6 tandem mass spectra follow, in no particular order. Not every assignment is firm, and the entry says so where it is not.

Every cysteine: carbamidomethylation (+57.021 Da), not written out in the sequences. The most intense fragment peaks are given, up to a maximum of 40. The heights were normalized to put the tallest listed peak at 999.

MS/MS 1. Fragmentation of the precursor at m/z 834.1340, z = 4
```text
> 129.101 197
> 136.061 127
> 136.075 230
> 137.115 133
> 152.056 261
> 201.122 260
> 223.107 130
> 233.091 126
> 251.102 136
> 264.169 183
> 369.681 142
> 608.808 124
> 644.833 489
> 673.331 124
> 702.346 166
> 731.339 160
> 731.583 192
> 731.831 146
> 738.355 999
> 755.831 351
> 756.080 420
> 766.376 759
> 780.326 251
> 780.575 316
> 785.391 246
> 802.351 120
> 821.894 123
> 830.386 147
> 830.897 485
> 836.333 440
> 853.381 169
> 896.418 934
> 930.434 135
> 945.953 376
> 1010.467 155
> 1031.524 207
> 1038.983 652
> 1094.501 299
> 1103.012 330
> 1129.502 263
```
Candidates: no reliable match

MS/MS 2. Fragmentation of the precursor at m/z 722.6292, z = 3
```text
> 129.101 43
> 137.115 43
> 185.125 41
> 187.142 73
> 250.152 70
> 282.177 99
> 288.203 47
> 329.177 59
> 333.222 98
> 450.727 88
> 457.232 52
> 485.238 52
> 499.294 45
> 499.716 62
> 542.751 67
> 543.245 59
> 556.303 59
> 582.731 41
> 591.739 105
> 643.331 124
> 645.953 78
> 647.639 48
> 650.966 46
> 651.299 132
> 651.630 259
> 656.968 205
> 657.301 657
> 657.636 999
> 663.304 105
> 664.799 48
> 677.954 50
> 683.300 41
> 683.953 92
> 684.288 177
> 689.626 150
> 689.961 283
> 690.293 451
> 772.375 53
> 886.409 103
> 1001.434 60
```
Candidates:
- R[Label:13C(6)15N(4)]R[Label:13C(6)15N(4)]PS[Phospho]GSEQS[Phospho]DNESVQSGR[Label:13C(6)15N(4)], probability 80%
- R[Label:13C(6)15N(4)]R[Label:13C(6)15N(4)]PSGS[Phospho]EQS[Phospho]DNESVQSGR[Label:13C(6)15N(4)], probability 20%
Peaks accounted for, taking the likeliest candidate:
```text
> 129.101 43 (?)
> 137.115 43 (?)
> 185.125 41 (y1)
> 187.142 73 (?)
> 250.152 70 (b4-H3PO4++)
> 282.177 99 (?)
> 288.203 47 (?)
> 329.177 59 (y3)
> 333.222 98 (b2)
> 450.727 88 (b8-H3PO4++)
> 457.232 52 (y4)
> 485.238 52 (?)
> 499.294 45 (b4-H3PO4)
> 499.716 62 (b8++)
> 542.751 67 (?)
> 543.245 59 (?)
> 556.303 59 (y5)
> 582.731 41 (?)
> 591.739 105 (b10-H3PO4++)
> 643.331 124 (y6)
> 645.953 78 (?)
> 647.639 48 (?)
> 650.966 46 (?)
> 651.299 132 (?)
> 651.630 259 (?)
> 656.968 205 (?)
> 657.301 657 (?)
> 657.636 999 (?)
> 663.304 105 (?)
> 664.799 48 (?)
> 677.954 50 (?)
> 683.300 41 (?)
> 683.953 92 (?)
> 684.288 177 (?)
> 689.626 150 (?)
> 689.961 283 (precursor-H3PO4+++)
> 690.293 451 (precursor-H3PO4+++ isotope)
> 772.375 53 (y7)
> 886.409 103 (y8)
> 1001.434 60 (y9)
```

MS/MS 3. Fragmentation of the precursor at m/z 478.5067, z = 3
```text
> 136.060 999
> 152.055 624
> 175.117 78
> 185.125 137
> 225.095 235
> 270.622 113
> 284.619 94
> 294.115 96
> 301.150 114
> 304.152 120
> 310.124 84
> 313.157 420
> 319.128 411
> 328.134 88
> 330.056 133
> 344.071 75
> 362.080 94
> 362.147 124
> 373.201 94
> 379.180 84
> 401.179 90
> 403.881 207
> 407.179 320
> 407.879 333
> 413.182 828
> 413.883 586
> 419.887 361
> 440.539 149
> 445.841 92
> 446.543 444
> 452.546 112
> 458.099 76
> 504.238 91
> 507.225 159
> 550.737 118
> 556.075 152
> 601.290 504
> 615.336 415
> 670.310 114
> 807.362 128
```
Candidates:
- HSHS[Phospho]HS[Phospho]PMSTR[Label:13C(6)15N(4)], probability 95%
Modified residues: phosphorylation on S4, phosphorylation on S6 and a heavy SILAC label on R11
Formula: C44[13C]6H80N16[15N]4O23P2S
Monoisotopic mass: 1432.4984 Da
Peaks accounted for:
```text
> 136.060 999 (?)
> 152.055 624 (?)
> 175.117 78 (?)
> 185.125 137 (y1)
> 225.095 235 (b2)
> 270.622 113 (?)
> 284.619 94 (b5-H3PO4++)
> 294.115 96 (?)
> 301.150 114 (y5++)
> 304.152 120 (?)
> 310.124 84 (?)
> 313.157 420 (?)
> 319.128 411 (?)
> 328.134 88 (?)
> 330.056 133 (?)
> 344.071 75 (?)
> 362.080 94 (?)
> 362.147 124 (b3)
> 373.201 94 (y3)
> 379.180 84 (?)
> 401.179 90 (?)
> 403.881 207 (?)
> 407.179 320 (?)
> 407.879 333 (?)
> 413.182 828 (?)
> 413.883 586 (?)
> 419.887 361 (?)
> 440.539 149 (?)
> 445.841 92 (precursor-H3PO4+++)
> 446.543 444 (?)
> 452.546 112 (?)
> 458.099 76 (?)
> 504.238 91 (y4)
> 507.225 159 (?)
> 550.737 118 (?)
> 556.075 152 (?)
> 601.290 504 (y5)
> 615.336 415 (?)
> 670.310 114 (y6-H3PO4)
> 807.362 128 (y7-H3PO4)
```

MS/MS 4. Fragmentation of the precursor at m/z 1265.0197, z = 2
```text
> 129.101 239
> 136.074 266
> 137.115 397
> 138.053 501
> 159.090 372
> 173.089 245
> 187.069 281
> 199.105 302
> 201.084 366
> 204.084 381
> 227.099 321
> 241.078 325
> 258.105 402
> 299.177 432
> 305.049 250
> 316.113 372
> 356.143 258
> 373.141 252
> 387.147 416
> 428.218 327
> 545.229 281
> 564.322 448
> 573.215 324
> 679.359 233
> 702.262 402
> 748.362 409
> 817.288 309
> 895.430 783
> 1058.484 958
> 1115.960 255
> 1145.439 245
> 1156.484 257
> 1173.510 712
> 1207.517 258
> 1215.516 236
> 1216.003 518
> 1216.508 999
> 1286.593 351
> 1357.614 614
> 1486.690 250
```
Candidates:
- AEGEWEDQEALDYFS[Phospho]DK[Label:13C(6)15N(2)]ESGK[Label:13C(6)15N(2)], probability 99%
Modified residues: phosphorylation on S15, a heavy SILAC label on K17 and a heavy SILAC label on K21
Formula: C93[13C]12H150N21[15N]4O45P
Monoisotopic mass: 2528.0239 Da
Peaks accounted for:
```text
> 129.101 239 (?)
> 136.074 266 (immonium Y)
> 137.115 397 (y1-H2O)
> 138.053 501 (?)
> 159.090 372 (immonium W)
> 173.089 245 (a2)
> 187.069 281 (int(EG))
> 199.105 302 (?)
> 201.084 366 (b2)
> 204.084 381 (?)
> 227.099 321 (?)
> 241.078 325 (?)
> 258.105 402 (b3)
> 299.177 432 (y3)
> 305.049 250 (?)
> 316.113 372 (int(EGE))
> 356.143 258 (?)
> 373.141 252 (int(GEW))
> 387.147 416 (b4)
> 428.218 327 (y4)
> 545.229 281 (a5)
> 564.322 448 (y5)
> 573.215 324 (b5)
> 679.359 233 (y6)
> 702.262 402 (b6)
> 748.362 409 (y7-H3PO4)
> 817.288 309 (b7)
> 895.430 783 (y8-H3PO4)
> 1058.484 958 (y9-H3PO4)
> 1115.960 255 (?)
> 1145.439 245 (b10)
> 1156.484 257 (y9)
> 1173.510 712 (y10-H3PO4)
> 1207.517 258 (?)
> 1215.516 236 (?)
> 1216.003 518 (precursor-H3PO4++)
> 1216.508 999 (precursor-H3PO4++ isotope)
> 1286.593 351 (y11-H3PO4)
> 1357.614 614 (?)
> 1486.690 250 (y13-H3PO4)
```

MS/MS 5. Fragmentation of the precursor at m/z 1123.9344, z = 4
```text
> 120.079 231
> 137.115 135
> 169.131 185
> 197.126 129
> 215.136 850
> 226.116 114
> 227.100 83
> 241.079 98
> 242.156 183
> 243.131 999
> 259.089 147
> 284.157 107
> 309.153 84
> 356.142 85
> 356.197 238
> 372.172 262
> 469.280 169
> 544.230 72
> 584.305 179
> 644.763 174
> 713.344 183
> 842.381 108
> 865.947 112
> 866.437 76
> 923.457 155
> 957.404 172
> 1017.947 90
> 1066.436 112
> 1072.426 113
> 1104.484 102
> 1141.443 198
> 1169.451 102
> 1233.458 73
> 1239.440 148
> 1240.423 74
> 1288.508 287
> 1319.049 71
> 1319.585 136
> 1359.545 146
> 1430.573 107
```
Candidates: no reliable match

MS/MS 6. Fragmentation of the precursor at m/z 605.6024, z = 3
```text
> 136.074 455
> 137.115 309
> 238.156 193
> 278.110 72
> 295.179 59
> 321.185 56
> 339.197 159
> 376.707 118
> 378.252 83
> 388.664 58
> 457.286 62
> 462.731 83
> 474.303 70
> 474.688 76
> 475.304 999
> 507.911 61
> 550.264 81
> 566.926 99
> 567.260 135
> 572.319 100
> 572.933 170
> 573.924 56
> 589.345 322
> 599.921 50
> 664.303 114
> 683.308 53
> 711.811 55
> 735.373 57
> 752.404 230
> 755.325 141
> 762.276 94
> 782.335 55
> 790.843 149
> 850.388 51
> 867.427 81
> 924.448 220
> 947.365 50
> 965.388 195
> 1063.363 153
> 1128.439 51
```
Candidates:
- K[Label:13C(6)15N(2)]ASGS[Phospho]ENEGDYNPGR[Label:13C(6)15N(4)]K[Label:13C(6)15N(2)], probability 95%
Modified residues: a heavy SILAC label on K1, phosphorylation on S5, a heavy SILAC label on R15 and a heavy SILAC label on K16
Formula: C51[13C]18H110N15[15N]8O31P
Monoisotopic mass: 1813.7842 Da
Peaks accounted for:
```text
> 136.074 455 (immonium Y)
> 137.115 309 (y1-H2O)
> 238.156 193 (y4++)
> 278.110 72 (int(YN))
> 295.179 59 (b3)
> 321.185 56 (int(PGR[Label:13C(6)15N(4)]))
> 339.197 159 (?)
> 376.707 118 (y6++)
> 378.252 83 (y3)
> 388.664 58 (?)
> 457.286 62 (y4-H2O)
> 462.731 83 (y8++)
> 474.303 70 (?)
> 474.688 76 (?)
> 475.304 999 (y4)
> 507.911 61 (?)
> 550.264 81 (b6-H3PO4)
> 566.926 99 (?)
> 567.260 135 (?)
> 572.319 100 (y5-NH3)
> 572.933 170 (precursor-H3PO4+++)
> 573.924 56 (?)
> 589.345 322 (y5)
> 599.921 50 (precursor-NH3+++)
> 664.303 114 (b7-H3PO4)
> 683.308 53 (y12-H3PO4++)
> 711.811 55 (y13-H3PO4++)
> 735.373 57 (y6-NH3)
> 752.404 230 (y6)
> 755.325 141 (y14-H3PO4++)
> 762.276 94 (b7)
> 782.335 55 (?)
> 790.843 149 (y15-H3PO4++)
> 850.388 51 (?)
> 867.427 81 (y7)
> 924.448 220 (y8)
> 947.365 50 (?)
> 965.388 195 (b10-H3PO4)
> 1063.363 153 (b10)
> 1128.439 51 (b11-H3PO4)
```

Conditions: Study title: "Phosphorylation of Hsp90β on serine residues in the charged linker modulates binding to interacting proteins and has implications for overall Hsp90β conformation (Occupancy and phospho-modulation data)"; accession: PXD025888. The origin of the sample is Homo sapiens. Tandem mass spectra were obtained on Orbitrap Fusion.